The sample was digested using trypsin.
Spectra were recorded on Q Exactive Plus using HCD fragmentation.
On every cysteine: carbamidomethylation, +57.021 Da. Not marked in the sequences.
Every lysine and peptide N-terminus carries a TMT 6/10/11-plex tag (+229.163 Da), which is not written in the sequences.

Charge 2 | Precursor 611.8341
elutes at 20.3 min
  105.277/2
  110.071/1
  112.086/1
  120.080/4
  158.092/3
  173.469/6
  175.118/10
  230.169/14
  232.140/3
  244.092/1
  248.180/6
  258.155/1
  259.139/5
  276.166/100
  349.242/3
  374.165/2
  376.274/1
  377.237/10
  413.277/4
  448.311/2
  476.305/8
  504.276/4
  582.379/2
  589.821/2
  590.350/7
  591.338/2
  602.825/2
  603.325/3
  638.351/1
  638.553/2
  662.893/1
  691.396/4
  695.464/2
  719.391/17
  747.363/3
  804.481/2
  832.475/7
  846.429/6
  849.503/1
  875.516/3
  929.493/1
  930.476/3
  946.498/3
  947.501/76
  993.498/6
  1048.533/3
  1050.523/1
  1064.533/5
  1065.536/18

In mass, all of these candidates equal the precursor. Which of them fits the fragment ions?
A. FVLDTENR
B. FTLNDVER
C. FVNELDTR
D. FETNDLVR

The answer is C.

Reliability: 99%
Ion assignments: 175.118 [y1] | 276.166 [y2] | 504.276 [y4] | 747.363 [y6] | 846.429 [y7] | 377.237 [b1] | 476.305 [b2] | 590.350 [b3] | 719.391 [b4] | 832.475 [b5] | 947.501 [b6] | 158.092 [y1-NH3] | 258.155 [y2-H2O] | 259.139 [y2-NH3] | 374.165 [y3-NH3] | 929.493 [b6-H2O] | 930.476 [b6-NH3] | 349.242 [a1] | 448.311 [a2] | 691.396 [a4] | 804.481 [a5] | 602.825 [p-H2O++] | 603.325 [p-NH3++] | 244.092 [int(NE)] | 112.086 [imm. R-NH3] | 120.080 [imm. F] | 230.169 [cleaved tag]